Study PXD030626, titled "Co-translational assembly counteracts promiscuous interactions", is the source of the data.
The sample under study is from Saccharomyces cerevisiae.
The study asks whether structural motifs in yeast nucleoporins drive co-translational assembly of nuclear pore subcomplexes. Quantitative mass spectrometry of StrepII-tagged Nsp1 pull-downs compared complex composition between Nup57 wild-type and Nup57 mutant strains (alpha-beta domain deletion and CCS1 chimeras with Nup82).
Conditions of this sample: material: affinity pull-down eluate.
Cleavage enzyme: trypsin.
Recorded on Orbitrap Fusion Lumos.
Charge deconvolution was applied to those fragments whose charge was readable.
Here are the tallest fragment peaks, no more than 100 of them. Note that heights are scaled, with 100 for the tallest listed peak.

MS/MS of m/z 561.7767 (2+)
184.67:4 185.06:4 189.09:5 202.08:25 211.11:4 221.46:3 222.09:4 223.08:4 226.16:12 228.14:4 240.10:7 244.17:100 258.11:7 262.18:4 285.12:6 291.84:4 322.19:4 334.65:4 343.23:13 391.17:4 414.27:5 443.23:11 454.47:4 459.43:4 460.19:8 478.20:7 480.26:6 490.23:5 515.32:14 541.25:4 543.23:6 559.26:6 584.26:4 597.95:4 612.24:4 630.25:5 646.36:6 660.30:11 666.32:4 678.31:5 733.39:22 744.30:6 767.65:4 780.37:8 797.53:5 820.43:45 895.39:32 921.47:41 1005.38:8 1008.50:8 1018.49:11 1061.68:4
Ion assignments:
mz,ion
185.06,b2-NH3
189.09,internal-ST
202.08,b2
226.16,y2-H2O
244.17,y2
285.12,b3-H2O
343.23,y3
391.17,internal-SMTA
414.27,y4
515.32,y5
646.36,y6
733.39,y7
820.43,y8
921.47,y9
1008.50,y10
Candidates:
  NSTSSMTAVPK 99%
Mods: none
Calculated mass: 1121.5387 Da
Matched intensity: 57%
Bonds covered: 9 of 10
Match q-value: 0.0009
Protein: 26S proteasome regulatory subunit RPN1 (RPN1, P38764)
Neutral mass: 1121.539 Da
Residues whose order the peaks leave open: P10-K11